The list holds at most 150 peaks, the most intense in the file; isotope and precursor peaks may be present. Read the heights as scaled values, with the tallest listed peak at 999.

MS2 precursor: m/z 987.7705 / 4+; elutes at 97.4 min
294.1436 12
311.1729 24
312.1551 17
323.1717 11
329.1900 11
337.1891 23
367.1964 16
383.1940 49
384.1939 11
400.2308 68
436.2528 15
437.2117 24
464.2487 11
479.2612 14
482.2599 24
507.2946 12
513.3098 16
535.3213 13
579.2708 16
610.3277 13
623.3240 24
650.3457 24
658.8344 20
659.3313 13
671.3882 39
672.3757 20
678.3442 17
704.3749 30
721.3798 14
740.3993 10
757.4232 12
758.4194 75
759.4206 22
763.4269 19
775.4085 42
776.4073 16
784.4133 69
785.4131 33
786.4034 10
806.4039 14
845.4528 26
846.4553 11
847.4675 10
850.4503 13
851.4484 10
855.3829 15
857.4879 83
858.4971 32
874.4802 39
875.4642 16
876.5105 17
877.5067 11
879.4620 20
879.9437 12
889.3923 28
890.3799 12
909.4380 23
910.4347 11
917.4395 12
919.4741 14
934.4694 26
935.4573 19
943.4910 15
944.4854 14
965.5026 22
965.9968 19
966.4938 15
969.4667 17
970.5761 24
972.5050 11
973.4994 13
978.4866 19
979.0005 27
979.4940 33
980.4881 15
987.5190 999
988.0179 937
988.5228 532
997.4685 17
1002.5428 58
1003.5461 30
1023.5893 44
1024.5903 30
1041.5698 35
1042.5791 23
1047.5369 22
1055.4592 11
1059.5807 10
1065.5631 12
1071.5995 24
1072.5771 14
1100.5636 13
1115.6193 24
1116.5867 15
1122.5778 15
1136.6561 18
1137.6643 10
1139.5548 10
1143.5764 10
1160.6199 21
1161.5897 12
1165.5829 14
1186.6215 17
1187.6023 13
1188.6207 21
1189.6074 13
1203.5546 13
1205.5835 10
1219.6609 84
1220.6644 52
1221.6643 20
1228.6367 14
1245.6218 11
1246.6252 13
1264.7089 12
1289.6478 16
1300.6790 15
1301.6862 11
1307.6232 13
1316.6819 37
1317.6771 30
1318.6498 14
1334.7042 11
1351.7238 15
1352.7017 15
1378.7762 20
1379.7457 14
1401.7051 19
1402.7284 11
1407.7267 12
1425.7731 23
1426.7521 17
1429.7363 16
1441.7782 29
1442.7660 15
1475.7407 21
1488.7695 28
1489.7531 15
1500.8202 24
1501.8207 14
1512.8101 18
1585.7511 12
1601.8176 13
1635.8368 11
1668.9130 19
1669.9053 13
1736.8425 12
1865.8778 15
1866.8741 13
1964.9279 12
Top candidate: HEGLPGLAVQWGAIGDVGILVETM(+15.99)STNDTIVSGTLPQR (probable, 90%)
PTMs: oxidation on M24
Monoisotopic mass: 3947.0099 Da
Precursor mass error: +10.9 ppm
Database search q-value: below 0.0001
Stretches of unproven order: H1-L4, P5-L7, G15-D16, V17-G18, S25-T26, G33-T34, P36-R38
Explained peaks: 857.4879 y8, 758.4194 y7, 400.2308 y3, 1002.5428 b10, 775.4085 b8, 874.4802 b9, 671.3882 y6, 1316.6819 b13, 858.4971 y8 M+1, 1003.5461 b10 M+1, 704.3749 b7, 1317.6771 b13 M+1, 1488.7695 y14, 437.2117 b4, 623.3240 b12++, 1071.5995 y10, 970.5761 y9, 759.4206 y7 M+1, 1188.6207 b11, 1160.6199 a11, 879.4620 b18++, 658.8344 b13++, 1186.6215 y11, 1429.7363 b14, 776.4073 b8 M+1, 513.3098 y4, 1865.8778 y17, 1489.7531 b29++, 1300.6790 y12, 1228.6367 b12-NH3, 1165.5829 y22-NH3++, 659.3313 b13++ M+1, 1246.6252 b12 M+1, 1601.8176 b16, 1866.8741 y17 M+1, 1736.8425 y16, 1964.9279 y18, 1635.8368 y15, 1301.6862 y12 M+1, 1245.6218 b12, 740.3993 y7-H2O

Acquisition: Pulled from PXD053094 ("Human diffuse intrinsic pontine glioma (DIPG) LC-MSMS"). The sample was obtained from Homo sapiens. Experimental condition: material: anti-Flag immunoprecipitate from whole-cell lysate; extract: Flag affinity pull-down, SDS-PAGE gel bands. Protease used: trypsin. Acquisition details: instrument Q Exactive HF, fragmentation HCD.